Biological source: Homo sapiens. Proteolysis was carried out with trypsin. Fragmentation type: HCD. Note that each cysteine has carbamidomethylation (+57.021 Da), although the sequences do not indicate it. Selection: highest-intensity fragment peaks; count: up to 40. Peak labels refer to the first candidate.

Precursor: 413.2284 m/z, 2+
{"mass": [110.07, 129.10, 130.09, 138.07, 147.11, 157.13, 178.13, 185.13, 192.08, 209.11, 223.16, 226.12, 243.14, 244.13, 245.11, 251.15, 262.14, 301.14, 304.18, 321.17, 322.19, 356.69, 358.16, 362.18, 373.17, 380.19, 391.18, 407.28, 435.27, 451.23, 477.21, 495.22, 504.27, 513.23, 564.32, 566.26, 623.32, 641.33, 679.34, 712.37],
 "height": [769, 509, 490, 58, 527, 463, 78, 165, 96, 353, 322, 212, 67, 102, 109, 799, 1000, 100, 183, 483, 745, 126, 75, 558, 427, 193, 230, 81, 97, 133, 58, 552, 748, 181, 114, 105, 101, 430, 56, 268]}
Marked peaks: 147.11 is y1 +K; 262.14 is y2 +D; 391.18 is y3 +E; 504.27 is y4 +L; 641.33 is y5 +H; 321.17 is y5 2+; 712.37 is y6 +A; 356.69 is y6 2+; 185.13 is b2 +LA; 322.19 is b3 +H; 435.27 is b4 +L; 564.32 is b5 +E; 679.34 is b6 +D; 129.10 is y1-H2O; 130.09 is y1-NH3; 244.13 is y2-H2O; 245.11 is y2-NH3; 373.17 is y3-H2O; 623.32 is y5-H2O; 304.18 is b3-H2O; 157.13 is a2; 407.28 is a4; 209.11 is internal AH; 223.16 is internal HL-CO; 243.14 is internal LE; 251.15 is internal HL; 358.16 is internal LED; 362.18 is internal HLE-H2O; 380.19 is internal HLE; 451.23 is internal AHLE; 495.22 is internal HLED; 110.07 is immonium H
Best candidate: LAHLEDK (99%)
Elemental formula: C36H60N10O12 | Calculated monoisotopic mass: 824.4392 Da | Matched intensity: 93% | Protein: Leucine-rich repeat-containing protein 45 (LRRC45, Q96CN5) | Species: Homo sapiens